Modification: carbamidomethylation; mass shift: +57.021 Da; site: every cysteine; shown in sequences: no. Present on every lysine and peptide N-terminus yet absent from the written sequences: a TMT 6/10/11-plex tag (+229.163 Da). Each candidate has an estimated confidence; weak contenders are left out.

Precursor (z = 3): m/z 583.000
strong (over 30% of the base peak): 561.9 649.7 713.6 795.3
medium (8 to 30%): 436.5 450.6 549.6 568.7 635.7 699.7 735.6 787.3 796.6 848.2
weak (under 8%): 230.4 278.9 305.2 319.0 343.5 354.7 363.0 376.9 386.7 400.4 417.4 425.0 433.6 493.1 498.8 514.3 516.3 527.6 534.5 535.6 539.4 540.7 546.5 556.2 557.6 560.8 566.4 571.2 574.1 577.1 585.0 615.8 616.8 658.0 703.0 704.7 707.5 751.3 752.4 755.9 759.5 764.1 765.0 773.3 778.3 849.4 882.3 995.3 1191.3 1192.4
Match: LGRPVFPTAEQFR
Chance of being right: 0.99
Elemental formula: C78[13C]4H128N21[15N]O20
Theoretical neutral mass: 1745.9780 Da
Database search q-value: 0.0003
Source protein: Alpha-L-iduronidase (IDUA, P35475)
Location: 490-502
Species: Homo sapiens
Explained peaks: 450.6 (b6(2+)) | 549.6 (b8(2+)) | 556.2 (b3) | 649.7 (b10(2+)) | 703.0 (y12(2+)) | 713.6 (b11(2+)) | 751.3 (y6) | 787.3 (b12(2+)) | 848.2 (y7) | 849.4 (y7+i) | 995.3 (y8)

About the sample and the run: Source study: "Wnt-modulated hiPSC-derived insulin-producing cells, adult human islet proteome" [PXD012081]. Sample organism: Homo sapiens. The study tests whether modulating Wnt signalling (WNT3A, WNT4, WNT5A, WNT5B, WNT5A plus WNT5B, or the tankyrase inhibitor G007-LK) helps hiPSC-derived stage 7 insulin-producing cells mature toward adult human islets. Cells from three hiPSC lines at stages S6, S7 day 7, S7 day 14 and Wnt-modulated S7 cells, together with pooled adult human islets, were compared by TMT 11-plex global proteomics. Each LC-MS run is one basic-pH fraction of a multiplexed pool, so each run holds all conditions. Recorded for this sample: run type: fraction series; material: hiPSC-derived pancreatic endocrine cells and adult pancreatic islets (mixed in TMT pool); extract: basic pH reversed-phase peptide fraction. Protease used: trypsin. Measured on Orbitrap Fusion (CID). The fragment scans are low resolution (about ±0.5 m/z).